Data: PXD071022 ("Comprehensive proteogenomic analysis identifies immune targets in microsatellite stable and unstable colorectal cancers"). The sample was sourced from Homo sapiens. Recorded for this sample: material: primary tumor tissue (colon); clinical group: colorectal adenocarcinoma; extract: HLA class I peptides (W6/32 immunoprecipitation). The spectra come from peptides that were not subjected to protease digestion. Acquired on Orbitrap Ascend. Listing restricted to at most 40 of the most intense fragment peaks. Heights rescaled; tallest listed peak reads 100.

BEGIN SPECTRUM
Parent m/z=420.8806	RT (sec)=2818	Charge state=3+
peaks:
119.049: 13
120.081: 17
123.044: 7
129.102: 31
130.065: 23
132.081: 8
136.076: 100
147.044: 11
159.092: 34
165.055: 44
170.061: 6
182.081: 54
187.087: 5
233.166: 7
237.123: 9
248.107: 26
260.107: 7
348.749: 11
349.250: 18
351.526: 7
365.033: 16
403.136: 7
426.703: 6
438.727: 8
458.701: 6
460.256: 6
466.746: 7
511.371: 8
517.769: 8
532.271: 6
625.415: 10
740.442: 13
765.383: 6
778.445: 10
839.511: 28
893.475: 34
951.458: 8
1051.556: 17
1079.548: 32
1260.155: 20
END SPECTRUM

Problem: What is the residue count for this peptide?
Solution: Residue count: 9.

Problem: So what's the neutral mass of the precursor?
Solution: 1259.620 Da, which is the difference m/z − 1.00728 multiplied by 3.

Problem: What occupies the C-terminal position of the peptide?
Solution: That is tyrosine (Y).

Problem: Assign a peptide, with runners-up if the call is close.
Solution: KKKETYDWY (high, 99%)

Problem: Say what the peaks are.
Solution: 129.102 b(2)^2 | 136.076 immonium Y | 159.092 immonium W | 182.081 y(1) | 438.727 b(7)-NH3^2 | 778.445 b(6) | 893.475 b(7) | 1051.556 a(8) | 1079.548 b(8)

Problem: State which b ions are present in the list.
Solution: b2, b6, b7 and b8.

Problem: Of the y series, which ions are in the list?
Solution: y1.

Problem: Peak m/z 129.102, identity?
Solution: m/z 129.102 = b(2)^2; the first 2 residues (KK), charge 2+.